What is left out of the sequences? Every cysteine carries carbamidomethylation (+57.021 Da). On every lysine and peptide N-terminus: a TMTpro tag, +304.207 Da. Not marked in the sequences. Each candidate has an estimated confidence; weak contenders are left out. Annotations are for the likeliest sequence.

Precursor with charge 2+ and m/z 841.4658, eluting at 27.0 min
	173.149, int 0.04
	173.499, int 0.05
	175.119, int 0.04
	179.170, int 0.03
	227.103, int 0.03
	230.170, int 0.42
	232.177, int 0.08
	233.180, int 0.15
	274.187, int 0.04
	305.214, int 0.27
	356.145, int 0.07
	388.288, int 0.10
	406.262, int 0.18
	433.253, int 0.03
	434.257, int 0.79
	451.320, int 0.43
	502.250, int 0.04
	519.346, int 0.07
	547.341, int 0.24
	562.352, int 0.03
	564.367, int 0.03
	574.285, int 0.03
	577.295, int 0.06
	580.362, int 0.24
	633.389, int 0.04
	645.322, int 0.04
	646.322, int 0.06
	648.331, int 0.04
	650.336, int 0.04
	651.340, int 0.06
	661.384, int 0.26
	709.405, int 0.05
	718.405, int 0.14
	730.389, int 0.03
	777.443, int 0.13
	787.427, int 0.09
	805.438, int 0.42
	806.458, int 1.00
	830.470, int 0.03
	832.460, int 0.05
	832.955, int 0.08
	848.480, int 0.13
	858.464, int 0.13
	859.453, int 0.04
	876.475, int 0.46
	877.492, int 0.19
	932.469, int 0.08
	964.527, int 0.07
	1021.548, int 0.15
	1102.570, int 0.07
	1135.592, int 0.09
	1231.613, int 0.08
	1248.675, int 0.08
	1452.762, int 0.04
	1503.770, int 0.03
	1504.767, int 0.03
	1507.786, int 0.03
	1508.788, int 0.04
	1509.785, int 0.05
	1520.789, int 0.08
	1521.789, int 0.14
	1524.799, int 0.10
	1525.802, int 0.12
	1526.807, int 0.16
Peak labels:
451.320 y1
580.362 y2
709.405 y3
806.458 y4
877.492 y5
964.527 y6
1021.548 y7
1135.592 y8
1248.675 y9
434.257 b1
547.341 b2
661.384 b3
718.405 b4
805.438 b5
876.475 b6
1102.570 b8
1231.613 b9
562.352 y2-H2O
787.427 b5-H2O
858.464 b6-H2O
859.453 b6-NH3
406.262 a1
519.346 a2
633.389 a3
777.443 a5
848.480 a6
832.460 precursor-H2O²⁺
832.955 precursor-NH3²⁺
227.103 int PE
356.145 int PEE
305.214 tag ion
Suggested sequence: ELNGSAPEEK
How sure: 99%
Formula: C60[13C]14H122N14[15N]4O25 | Mass error: -0.5 ppm | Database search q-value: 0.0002 | From protein: Phospholipase A-2-activating protein (Plaa, P54319) | Order taken from the database: none

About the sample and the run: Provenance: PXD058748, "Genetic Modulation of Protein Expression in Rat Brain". The sample was sourced from Rattus norvegicus. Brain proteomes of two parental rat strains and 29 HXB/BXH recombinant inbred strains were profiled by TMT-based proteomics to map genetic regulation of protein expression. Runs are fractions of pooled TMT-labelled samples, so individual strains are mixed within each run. Experimental condition: material: whole brain. Protein digestion was performed with trypsin. Instrument = Orbitrap Fusion; fragmentation = HCD.